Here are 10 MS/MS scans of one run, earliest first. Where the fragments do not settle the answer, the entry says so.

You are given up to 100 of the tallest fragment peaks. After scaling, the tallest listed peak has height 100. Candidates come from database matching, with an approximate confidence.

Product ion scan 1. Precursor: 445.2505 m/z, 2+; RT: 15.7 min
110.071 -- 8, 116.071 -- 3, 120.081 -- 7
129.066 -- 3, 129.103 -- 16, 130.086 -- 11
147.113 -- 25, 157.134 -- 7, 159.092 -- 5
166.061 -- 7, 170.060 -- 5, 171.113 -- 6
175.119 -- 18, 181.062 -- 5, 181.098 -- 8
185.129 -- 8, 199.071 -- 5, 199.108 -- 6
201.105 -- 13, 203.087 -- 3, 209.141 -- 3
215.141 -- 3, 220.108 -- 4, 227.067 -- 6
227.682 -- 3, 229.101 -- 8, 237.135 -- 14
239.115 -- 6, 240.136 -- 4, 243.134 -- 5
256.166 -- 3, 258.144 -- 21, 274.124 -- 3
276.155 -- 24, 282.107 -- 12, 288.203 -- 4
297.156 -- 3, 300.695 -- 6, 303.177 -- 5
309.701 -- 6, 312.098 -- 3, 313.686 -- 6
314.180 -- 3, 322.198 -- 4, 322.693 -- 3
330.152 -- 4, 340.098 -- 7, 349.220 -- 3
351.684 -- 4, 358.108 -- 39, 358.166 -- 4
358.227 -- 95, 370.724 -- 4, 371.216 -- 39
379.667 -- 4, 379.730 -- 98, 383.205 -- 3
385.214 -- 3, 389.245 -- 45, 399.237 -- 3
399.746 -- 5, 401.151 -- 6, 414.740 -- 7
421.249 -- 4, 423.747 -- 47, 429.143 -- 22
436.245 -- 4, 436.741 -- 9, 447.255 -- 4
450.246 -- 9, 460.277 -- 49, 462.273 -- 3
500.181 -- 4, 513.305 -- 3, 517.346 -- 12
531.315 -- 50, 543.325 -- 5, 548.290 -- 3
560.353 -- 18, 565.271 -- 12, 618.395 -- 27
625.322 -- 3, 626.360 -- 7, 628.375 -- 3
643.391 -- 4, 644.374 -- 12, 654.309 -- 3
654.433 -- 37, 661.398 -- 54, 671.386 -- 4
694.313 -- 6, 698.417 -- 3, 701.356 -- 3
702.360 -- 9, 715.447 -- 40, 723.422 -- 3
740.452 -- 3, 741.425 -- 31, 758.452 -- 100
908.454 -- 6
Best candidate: MPTK[+43.0058]TLR (probable)
Peaks accounted for: 758.452 is y6; 379.730 is y6^2; 661.398 is y5; 371.216 is y6-17^2; 741.425 is y6-17; 175.119 is y1; 560.353 is y4; 201.105 is a2; 644.374 is y5-17; 436.741 is parent-17^2; 229.101 is b2; 543.325 is y4-17; 436.245 is parent-18^2; 370.724 is y6-18^2; 288.203 is y2; 330.152 is b3; 322.198 is y5-18^2; 643.391 is y5-18; 322.693 is y5-17^2

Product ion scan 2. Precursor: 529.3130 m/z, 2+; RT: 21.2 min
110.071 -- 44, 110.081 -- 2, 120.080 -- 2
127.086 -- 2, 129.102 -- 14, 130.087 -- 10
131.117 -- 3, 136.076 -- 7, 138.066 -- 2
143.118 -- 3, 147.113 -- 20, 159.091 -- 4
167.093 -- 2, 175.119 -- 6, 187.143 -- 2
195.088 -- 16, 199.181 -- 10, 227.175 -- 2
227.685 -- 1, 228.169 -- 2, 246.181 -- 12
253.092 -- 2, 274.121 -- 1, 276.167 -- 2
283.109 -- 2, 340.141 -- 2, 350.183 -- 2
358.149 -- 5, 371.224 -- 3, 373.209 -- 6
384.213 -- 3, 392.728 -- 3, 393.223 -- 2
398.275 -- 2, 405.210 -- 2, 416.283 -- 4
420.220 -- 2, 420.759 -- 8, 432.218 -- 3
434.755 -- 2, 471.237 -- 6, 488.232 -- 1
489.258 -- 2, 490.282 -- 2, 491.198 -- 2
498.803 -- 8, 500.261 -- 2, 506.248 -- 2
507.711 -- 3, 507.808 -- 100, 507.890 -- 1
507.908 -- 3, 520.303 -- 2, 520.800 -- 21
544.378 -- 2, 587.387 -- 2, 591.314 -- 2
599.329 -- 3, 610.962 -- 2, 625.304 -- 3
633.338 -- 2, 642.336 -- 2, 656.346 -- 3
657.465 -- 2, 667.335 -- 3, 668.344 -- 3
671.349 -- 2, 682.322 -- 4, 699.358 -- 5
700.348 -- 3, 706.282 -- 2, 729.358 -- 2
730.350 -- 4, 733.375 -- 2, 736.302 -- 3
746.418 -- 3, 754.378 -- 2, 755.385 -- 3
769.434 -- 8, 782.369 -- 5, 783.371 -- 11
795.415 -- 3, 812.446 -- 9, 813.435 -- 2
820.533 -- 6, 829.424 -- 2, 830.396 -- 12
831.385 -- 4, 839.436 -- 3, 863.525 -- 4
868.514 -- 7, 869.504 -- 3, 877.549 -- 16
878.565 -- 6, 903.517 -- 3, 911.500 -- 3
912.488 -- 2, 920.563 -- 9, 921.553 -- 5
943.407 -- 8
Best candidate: HGYIK[+43.0058]GIVK (probable)
Peaks accounted for: 110.071 is H immonium; 520.800 is parent-17^2; 147.113 is y1; 195.088 is b2; 129.102 is y1-18; 246.181 is y2; 130.087 is y1-17; 920.563 is y8; 812.446 is b7; 136.076 is Y immonium; 471.237 is b4; 358.149 is b3; 699.358 is b6; 416.283 is y4; 863.525 is y7; 682.322 is b6-17; 903.517 is y8-17; 795.415 is b7-17; 625.304 is b5-17; 911.500 is b8; 340.141 is b3-18; 587.387 is y5; 398.275 is y4-18; 350.183 is b6^2; 167.093 is a2; 228.169 is y2-18; 520.303 is parent-18^2; 642.336 is b5

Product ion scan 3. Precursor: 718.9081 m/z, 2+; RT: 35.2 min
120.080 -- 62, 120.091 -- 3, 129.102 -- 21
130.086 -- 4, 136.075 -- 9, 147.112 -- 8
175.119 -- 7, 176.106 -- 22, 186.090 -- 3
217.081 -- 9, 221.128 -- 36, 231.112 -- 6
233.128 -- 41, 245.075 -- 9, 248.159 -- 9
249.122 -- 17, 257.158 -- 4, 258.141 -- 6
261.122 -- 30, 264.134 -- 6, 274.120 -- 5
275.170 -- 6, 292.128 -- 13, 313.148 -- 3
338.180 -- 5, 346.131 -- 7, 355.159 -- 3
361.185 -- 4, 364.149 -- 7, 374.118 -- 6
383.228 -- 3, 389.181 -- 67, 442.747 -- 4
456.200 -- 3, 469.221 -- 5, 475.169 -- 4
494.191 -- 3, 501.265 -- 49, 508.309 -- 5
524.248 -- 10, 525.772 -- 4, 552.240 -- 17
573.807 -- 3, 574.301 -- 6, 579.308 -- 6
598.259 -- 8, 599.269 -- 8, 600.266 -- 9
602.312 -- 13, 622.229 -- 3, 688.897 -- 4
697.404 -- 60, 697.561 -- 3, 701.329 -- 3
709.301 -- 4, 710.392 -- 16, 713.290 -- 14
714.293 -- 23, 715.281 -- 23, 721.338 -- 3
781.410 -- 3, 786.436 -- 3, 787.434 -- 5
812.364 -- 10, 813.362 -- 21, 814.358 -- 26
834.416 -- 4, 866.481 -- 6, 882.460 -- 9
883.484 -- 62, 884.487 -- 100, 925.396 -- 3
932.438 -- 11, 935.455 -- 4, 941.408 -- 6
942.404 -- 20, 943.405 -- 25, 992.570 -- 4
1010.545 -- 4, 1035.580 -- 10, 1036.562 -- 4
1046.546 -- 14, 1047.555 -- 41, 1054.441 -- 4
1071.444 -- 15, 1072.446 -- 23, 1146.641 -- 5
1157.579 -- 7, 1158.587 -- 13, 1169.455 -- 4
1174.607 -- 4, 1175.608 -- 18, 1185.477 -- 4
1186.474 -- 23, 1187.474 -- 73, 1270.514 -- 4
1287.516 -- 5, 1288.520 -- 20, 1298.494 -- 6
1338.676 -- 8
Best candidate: unassigned

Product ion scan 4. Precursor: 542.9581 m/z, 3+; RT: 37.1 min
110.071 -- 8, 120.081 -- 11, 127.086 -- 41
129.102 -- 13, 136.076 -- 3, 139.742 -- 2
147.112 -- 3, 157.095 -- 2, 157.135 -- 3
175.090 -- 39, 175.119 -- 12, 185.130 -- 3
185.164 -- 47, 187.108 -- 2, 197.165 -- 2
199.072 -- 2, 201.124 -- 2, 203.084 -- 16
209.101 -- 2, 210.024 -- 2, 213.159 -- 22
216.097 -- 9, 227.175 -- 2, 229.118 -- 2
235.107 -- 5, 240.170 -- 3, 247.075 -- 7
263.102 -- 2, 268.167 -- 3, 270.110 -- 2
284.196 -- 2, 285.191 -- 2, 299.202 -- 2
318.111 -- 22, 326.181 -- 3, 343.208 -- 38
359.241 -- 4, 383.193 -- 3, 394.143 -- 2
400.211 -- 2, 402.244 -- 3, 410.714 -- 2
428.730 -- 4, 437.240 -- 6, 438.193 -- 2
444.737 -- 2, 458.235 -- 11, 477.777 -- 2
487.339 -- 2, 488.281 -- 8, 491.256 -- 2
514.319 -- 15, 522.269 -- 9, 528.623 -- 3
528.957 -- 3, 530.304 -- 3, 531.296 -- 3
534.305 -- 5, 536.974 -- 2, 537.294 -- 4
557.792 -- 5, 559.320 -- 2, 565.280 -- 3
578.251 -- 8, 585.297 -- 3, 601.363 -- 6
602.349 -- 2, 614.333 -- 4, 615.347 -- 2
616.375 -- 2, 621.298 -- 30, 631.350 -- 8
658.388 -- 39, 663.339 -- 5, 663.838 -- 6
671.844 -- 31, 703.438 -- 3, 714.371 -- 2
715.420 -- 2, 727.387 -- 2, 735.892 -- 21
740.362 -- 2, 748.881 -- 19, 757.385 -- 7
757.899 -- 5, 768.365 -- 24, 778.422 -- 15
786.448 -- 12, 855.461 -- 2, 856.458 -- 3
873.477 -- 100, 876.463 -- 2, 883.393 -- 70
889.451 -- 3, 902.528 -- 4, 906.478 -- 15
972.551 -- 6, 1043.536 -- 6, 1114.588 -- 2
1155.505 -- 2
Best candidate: IK[+43.0058]DLAHQFTQVQR (likely); or [+43.0058]-IKDLAHQFTQVQR (unlikely)
The peaks do not settle the modification site.
Peaks accounted for (first sequence): 671.844 is y11^2; 748.881 is y12-17^2; 778.422 is y6; 906.478 is y7; 175.119 is y1; 120.081 is F immonium; 522.269 is y8^2; 110.071 is H immonium; 631.350 is y5; 1043.536 is y8; 557.792 is y9^2; 614.333 is y10^2; 402.244 is y3; 383.193 is b3-17; 268.167 is b2-17; 530.304 is y4; 889.451 is y7-17; 444.737 is y7-18^2; 285.191 is b2

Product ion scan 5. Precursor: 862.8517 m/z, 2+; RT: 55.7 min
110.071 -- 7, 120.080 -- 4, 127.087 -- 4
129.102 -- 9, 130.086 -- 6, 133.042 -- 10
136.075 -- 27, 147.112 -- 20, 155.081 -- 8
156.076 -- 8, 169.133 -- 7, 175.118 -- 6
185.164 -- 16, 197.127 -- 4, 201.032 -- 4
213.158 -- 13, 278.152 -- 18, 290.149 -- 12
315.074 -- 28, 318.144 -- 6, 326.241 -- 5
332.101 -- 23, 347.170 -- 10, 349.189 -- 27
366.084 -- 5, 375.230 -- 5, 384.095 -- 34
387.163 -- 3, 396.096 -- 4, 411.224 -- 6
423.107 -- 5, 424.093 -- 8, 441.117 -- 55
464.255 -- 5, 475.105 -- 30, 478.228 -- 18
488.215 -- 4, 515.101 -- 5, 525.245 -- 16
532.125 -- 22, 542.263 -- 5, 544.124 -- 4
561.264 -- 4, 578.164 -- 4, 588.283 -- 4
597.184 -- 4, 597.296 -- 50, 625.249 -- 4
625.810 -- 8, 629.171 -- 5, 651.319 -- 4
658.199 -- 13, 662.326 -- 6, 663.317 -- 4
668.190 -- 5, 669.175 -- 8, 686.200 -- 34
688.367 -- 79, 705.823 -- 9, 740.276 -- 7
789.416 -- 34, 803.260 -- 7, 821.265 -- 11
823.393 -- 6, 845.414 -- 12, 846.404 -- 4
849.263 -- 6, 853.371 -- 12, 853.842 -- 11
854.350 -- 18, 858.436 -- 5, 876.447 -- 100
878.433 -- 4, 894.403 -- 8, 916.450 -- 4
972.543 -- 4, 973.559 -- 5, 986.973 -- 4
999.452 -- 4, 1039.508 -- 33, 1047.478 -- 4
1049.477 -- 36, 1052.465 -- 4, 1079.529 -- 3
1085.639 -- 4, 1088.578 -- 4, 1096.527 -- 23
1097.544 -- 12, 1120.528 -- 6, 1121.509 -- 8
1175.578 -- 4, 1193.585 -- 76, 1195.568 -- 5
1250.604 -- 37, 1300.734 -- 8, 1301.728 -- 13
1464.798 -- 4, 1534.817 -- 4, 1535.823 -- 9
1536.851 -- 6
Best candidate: C[+39.9949]GNC[+57.0215]GPGYSTPLEAMK (likely)
Peaks accounted for: 876.447 is y8; 688.367 is y6; 1193.585 is y11; 597.296 is y11^2; 1250.604 is y12; 686.200 is b7; 789.416 is y7; 1039.508 is y9; 475.105 is b4; 315.074 is b3; 349.189 is y3; 136.075 is Y immonium; 1096.527 is y10; 332.101 is GNC[+57.0215] internal; 532.125 is b5; 147.112 is y1; 278.152 is y2; 478.228 is y4; 854.350 is parent-17^2; 821.265 is a8; 853.842 is parent-18^2; 133.042 is C(cam) immonium; 705.823 is y13^2; 129.102 is y1-18; 669.175 is b7-17; 155.081 is GP internal; 625.810 is y12^2; 318.144 is PGY internal; 849.263 is b8; 411.224 is PLEA internal; 130.086 is y1-17; 668.190 is b7-18; 542.263 is PLEAM internal; 515.101 is b5-17; 858.436 is y8-18; 201.032 is b2; 127.087 is GP-28 internal; 1175.578 is y11-18

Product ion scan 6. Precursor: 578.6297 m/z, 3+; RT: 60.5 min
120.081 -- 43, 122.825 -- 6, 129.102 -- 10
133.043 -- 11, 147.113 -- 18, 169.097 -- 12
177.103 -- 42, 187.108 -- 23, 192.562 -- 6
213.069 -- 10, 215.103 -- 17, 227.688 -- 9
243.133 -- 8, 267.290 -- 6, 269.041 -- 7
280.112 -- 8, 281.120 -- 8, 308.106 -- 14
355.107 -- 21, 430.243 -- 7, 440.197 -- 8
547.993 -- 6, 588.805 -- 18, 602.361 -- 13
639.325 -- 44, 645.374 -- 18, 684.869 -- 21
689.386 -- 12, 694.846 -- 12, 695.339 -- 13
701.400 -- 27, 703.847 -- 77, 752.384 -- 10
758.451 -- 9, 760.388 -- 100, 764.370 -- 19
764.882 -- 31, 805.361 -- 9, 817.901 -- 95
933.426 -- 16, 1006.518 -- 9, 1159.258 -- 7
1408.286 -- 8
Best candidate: VDIETPNLEGTLTGPR with a sodium ion in place of a proton (+21.982 Da) (unlocalised) (possible)
Peaks accounted for: 760.388 is y14^2; 817.901 is y15^2; 703.847 is y13^2; 639.325 is y12^2; 701.400 is y7; 187.108 is a2; 588.805 is y11^2; 215.103 is b2; 695.339 is y13-17^2; 694.846 is y13-18^2; 243.133 is IE internal; 430.243 is y4

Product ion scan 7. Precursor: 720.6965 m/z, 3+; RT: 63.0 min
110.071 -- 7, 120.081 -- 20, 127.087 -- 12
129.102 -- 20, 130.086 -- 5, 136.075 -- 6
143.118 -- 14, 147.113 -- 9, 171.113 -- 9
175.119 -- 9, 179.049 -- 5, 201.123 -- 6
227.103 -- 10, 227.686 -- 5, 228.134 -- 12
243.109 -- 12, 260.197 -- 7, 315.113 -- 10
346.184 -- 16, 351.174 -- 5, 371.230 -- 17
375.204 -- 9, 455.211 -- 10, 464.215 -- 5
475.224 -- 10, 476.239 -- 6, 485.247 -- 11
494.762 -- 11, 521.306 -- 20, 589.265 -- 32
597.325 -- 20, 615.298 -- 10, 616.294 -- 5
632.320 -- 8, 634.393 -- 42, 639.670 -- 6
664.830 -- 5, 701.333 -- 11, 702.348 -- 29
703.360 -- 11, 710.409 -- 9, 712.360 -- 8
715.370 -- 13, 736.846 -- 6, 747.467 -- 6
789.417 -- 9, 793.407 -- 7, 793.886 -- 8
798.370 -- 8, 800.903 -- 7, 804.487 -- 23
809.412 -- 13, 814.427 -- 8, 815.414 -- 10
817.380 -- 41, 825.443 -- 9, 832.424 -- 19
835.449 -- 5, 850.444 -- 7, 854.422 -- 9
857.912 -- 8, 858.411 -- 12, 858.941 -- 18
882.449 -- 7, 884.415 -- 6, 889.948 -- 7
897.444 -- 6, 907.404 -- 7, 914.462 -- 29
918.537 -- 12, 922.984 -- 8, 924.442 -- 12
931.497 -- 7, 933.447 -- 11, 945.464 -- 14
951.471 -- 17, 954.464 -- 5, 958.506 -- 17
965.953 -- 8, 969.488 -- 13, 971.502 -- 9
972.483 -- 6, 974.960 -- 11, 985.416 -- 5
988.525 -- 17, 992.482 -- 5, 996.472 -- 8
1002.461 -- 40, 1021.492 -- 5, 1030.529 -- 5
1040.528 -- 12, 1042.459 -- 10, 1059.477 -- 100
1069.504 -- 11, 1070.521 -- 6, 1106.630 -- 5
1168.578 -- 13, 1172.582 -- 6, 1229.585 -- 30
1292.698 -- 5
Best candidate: NQAK[+43.0058]FSLVGIGGQDLNEGNR (probable)
Peaks accounted for: 1059.477 is y10; 817.380 is y7; 1002.461 is y9; 589.265 is y5; 1229.585 is y12; 914.462 is b8-17; 702.348 is y6; 120.081 is F immonium; 832.424 is b7; 988.525 is b9; 346.184 is y3; 143.118 is GI-28 internal; 243.109 is b2; 228.134 is LN internal; 485.247 is b4; 494.762 is b9^2; 701.333 is b6-18; 1042.459 is y10-17; 615.298 is y12^2; 815.414 is b7-17; 475.224 is y4; 171.113 is GI internal; 971.502 is b9-17; 175.119 is y1; 632.320 is b5; 712.360 is y14-18^2; 814.427 is b7-18; 931.497 is b8; 201.123 is SL internal; 1172.582 is y11; 464.215 is y8-18^2; 351.174 is b6-18^2; 664.830 is y13^2; 985.416 is y9-17

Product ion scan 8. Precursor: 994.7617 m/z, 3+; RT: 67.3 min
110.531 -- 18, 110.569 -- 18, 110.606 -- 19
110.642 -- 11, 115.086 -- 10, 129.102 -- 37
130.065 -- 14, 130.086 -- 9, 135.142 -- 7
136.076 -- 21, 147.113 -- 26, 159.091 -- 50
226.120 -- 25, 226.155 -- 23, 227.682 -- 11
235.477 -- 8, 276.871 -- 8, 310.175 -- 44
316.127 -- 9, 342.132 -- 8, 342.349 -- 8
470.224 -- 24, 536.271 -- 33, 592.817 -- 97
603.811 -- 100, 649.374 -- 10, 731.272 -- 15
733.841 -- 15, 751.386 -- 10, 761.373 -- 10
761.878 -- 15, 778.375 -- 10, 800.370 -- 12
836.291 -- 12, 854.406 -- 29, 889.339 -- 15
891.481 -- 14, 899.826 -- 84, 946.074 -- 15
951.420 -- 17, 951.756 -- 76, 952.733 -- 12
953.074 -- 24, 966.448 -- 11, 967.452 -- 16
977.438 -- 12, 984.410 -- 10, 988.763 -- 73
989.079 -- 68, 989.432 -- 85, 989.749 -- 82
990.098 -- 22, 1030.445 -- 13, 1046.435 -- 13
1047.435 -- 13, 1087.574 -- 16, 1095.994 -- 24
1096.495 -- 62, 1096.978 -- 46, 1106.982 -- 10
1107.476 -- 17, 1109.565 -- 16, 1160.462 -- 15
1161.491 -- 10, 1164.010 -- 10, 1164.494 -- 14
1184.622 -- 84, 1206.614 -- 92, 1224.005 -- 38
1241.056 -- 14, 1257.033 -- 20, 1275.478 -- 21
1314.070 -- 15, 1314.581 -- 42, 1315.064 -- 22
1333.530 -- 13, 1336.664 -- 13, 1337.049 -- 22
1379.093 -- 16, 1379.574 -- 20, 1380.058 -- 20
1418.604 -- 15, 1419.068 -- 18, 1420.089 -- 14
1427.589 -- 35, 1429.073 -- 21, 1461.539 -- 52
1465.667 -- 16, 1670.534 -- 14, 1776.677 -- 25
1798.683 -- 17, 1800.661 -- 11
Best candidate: KPEDWDEEMDGEWEPPVIQNPEYK + a sodium ion in place of a proton (+21.982 Da) (site open) (probable)
Peaks accounted for: 592.817 is y10^2; 899.826 is b14^2; 1184.622 is y10; 988.763 is parent-18^3; 989.079 is parent-17^3; 1461.539 is b12; 159.091 is W immonium; 310.175 is y2; 1224.005 is b20^2; 129.102 is y1-18; 1427.589 is y23^2; 536.271 is y4; 854.406 is y14^2; 147.113 is y1; 470.224 is b4; 226.155 is b2; 1337.049 is b22^2; 1275.478 is b10; 136.076 is Y immonium; 1257.033 is y20^2; 1419.068 is y23-17^2; 1798.683 is b14; 1379.093 is y22^2; 1087.574 is y9; 731.272 is b12^2; 1160.462 is b9; 1418.604 is b23^2; 761.878 is y12^2 M+1; 1046.435 is b17^2; 977.438 is y16^2; 1164.010 is y19^2; 761.373 is y12^2; 778.375 is y6; 316.127 is EW internal; 130.086 is y1-17; 342.132 is PED internal

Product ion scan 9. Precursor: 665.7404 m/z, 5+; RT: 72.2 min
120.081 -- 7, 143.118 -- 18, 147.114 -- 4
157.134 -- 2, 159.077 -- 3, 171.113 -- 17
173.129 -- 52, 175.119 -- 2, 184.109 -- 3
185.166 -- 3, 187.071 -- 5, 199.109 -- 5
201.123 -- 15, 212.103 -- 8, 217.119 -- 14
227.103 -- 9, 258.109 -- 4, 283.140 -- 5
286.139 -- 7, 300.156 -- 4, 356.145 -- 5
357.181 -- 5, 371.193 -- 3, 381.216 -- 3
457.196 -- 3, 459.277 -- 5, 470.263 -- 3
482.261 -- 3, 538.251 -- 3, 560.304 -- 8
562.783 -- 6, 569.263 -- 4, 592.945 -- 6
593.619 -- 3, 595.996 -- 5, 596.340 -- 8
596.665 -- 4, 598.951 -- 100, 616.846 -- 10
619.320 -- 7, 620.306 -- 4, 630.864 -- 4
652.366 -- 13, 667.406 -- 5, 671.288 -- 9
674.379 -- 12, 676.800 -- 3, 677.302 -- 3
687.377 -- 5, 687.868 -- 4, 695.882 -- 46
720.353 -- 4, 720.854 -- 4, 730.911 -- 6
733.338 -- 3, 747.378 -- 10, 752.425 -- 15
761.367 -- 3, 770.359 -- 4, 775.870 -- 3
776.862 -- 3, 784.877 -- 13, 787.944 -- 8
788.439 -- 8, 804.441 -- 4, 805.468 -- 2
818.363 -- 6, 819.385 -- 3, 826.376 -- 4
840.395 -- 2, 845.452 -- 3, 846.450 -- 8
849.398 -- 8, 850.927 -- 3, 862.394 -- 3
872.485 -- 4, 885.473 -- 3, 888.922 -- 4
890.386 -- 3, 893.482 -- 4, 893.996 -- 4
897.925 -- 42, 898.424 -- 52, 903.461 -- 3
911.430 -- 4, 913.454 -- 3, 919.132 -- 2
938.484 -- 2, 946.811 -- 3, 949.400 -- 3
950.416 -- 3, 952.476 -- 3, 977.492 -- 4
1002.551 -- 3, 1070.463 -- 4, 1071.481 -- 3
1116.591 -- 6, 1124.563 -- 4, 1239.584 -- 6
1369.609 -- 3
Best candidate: VADALTNAVAHVDDM[+15.9949]PNALSALSDLHAHK[+43.0058]LR (unlikely)
Peaks accounted for: 695.882 is y12^2; 143.118 is a2; 171.113 is b2; 752.425 is y13^2; 652.366 is y11^2; 616.846 is y10^2; 788.439 is y14^2 M+1; 787.944 is y14^2; 560.304 is y9^2; 286.139 is b3; 459.277 is y7^2; 667.406 is y5; 283.140 is PNA internal; 357.181 is b4; 687.377 is y12-17^2; 595.996 is y16^3; 258.109 is ADA internal; 893.482 is y16^2; 770.359 is b15^2; 911.430 is b18^2; 300.156 is DAL internal; 470.263 is b5; 371.193 is ADAL internal; 952.476 is y26^3; 175.119 is y1

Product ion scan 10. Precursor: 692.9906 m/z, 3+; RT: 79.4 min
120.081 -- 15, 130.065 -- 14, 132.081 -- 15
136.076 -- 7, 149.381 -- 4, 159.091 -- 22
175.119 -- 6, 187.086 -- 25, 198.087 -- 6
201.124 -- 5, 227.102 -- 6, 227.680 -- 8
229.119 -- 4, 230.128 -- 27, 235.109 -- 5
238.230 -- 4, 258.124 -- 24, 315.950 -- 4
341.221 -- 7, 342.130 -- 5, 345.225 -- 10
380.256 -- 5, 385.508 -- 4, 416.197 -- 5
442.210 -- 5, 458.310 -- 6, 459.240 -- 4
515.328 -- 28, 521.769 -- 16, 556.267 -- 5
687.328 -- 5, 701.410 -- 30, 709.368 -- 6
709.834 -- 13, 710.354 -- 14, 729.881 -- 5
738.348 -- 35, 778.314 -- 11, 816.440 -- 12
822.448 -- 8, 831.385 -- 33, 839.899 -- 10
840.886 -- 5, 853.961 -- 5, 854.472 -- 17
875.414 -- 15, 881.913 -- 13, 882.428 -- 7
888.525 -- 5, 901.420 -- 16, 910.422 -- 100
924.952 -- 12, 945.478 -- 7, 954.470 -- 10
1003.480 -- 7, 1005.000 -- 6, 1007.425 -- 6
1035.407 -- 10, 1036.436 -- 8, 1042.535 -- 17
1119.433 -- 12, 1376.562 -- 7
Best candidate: AWGTWGPGAEPEDWGILGR with a sodium ion in place of a proton (+21.982 Da) (unlocalised) (probable)
Peaks accounted for: 910.422 is y17^2; 738.348 is y14^2; 831.385 is y15^2; 701.410 is y6; 515.328 is y5; 230.128 is a2; 258.124 is b2; 159.091 is W immonium; 1042.535 is y9; 901.420 is y17-18^2; 521.769 is y9^2; 881.913 is y16^2; 709.834 is y13^2; 816.440 is y7; 345.225 is y3; 945.478 is y8; 1376.562 is b13; 341.221 is GILG internal; 227.102 is PE internal; 458.310 is y4; 175.119 is y1; 342.130 is PED internal; 416.197 is b4; 442.210 is TWGP internal

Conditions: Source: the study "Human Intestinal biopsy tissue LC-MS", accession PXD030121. The material is from Homo sapiens. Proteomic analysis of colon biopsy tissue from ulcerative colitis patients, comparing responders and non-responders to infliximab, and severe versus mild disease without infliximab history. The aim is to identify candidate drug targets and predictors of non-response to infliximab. Experimental condition: material: colon biopsy tissue; clinical group: severe ulcerative colitis; treatment: none (no infliximab history). The proteins were cleaved with trypsin. Instrument = Orbitrap Exploris 480; fragmentation = HCD.